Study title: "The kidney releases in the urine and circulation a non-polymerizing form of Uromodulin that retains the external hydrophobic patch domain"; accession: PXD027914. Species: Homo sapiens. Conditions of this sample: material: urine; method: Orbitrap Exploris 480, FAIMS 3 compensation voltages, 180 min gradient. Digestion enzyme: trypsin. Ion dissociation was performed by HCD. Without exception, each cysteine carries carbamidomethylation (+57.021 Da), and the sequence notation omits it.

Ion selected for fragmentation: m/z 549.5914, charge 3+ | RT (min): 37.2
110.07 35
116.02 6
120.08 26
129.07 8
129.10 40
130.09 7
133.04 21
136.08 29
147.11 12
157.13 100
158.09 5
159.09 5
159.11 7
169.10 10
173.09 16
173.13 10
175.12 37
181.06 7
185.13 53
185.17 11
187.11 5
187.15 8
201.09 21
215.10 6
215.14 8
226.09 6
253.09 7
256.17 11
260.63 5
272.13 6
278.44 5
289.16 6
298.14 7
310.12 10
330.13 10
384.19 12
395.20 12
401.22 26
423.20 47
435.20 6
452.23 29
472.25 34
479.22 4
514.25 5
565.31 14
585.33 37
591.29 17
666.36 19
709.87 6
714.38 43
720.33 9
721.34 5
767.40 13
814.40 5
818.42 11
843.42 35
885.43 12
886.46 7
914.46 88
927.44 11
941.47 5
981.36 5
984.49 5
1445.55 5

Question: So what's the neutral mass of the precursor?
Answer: Multiplying (m/z − 1.00728) by 3 gives a neutral mass of 1645.752 Da.

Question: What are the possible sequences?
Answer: HDGIPAECTTIYNR [secure, 99%]

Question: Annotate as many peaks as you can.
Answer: 423.20 b4 | 175.12 y1 | 110.07 H immonium | 136.08 Y immonium | 452.23 y3 | 133.04 C(cam) immonium | 666.36 y5 | 591.29 b6 | 565.31 y4 | 767.40 y6 | 395.20 a4 | 927.44 y7 | 310.12 b3 | 720.33 b7 | 253.09 b2 | 298.14 PAE internal | 272.13 y2-NH3 | 435.20 y3-NH3 | 289.16 y2 | 260.63 b5²⁺ | 158.09 y1-NH3
Likely interfering peptide: AIAEELAPER (2+, m/z 549.79): 185.13 b2 | 256.17 b3 | 401.22 y3 | 472.25 y4 | 514.25 b5 | 585.33 y5 | 714.38 y6 | 843.42 y7 | 914.46 y8